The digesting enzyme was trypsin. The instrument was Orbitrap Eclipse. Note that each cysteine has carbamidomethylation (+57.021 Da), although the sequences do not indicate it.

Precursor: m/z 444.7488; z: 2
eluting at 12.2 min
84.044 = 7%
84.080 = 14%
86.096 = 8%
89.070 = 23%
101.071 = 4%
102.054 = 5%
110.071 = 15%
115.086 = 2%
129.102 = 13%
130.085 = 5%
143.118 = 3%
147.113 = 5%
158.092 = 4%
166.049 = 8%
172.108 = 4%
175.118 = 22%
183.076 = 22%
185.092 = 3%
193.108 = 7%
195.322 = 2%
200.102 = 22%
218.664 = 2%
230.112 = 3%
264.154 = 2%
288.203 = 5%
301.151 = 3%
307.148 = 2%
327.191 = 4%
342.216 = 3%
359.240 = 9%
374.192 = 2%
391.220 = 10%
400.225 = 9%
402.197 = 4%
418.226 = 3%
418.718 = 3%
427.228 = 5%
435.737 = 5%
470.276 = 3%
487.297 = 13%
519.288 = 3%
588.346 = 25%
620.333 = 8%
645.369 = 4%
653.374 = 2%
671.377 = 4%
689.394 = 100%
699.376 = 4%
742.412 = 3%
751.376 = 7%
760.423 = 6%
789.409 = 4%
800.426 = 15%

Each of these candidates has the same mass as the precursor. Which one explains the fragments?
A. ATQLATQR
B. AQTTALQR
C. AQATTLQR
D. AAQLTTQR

Which one? B, AQTTALQR. Matched b and y ions by option: 3 for A, 7 for B, 3 for C and 1 for D.

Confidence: 95%
Explained peaks: [(175.118, "y1"), (487.297, "y4"), (588.346, "y5"), (689.394, "y6"), (200.102, "b2"), (301.151, "b3"), (402.197, "b4"), (158.092, "y1-NH3"), (671.377, "y6-H2O"), (800.426, "y7-NH3"), (400.225, "y7-H2O(2+)"), (183.076, "b2-NH3"), (172.108, "a2"), (230.112, "int. QT"), (84.044, "immonium Q-NH3"), (86.096, "immonium L/I"), (101.071, "immonium Q")]